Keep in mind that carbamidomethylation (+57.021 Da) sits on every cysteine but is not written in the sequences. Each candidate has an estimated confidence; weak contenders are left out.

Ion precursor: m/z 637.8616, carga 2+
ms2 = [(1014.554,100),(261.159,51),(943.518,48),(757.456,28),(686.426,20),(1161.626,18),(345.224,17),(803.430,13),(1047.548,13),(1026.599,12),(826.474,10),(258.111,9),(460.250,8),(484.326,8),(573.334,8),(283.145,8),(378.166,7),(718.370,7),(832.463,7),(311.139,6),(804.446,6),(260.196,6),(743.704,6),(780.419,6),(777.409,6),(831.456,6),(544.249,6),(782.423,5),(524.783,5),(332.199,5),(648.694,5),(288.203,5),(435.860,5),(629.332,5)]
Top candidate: IFAGEALLDIGR
How sure: 99%
Mods: none; Chemical formula: C58H95N15O17; Share of listed intensity explained: 60%; Backbone bonds with an ion: 7 of 11; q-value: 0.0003; Order taken from the database: G4-E5, A6-L7, I10-R12
Identified fragments: 261.159 is b2, 332.199 is b3, 345.224 is y3, 460.250 is y4, 573.334 is y5, 757.456 is y7, 943.518 is y9, 1014.554 is y10, 1161.626 is y11

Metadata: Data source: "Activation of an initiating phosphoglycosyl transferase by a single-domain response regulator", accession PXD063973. Sampled organism(s): Myxococcus xanthus DK 1622. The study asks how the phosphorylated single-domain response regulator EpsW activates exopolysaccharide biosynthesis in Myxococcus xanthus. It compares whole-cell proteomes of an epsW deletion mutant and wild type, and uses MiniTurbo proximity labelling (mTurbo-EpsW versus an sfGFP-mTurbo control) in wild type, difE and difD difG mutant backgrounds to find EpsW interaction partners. Sample details: strain: DK1622 background; material: cells. Digestion was done with trypsin. The instrument was Orbitrap Exploris 480, and the fragmentation method was HCD.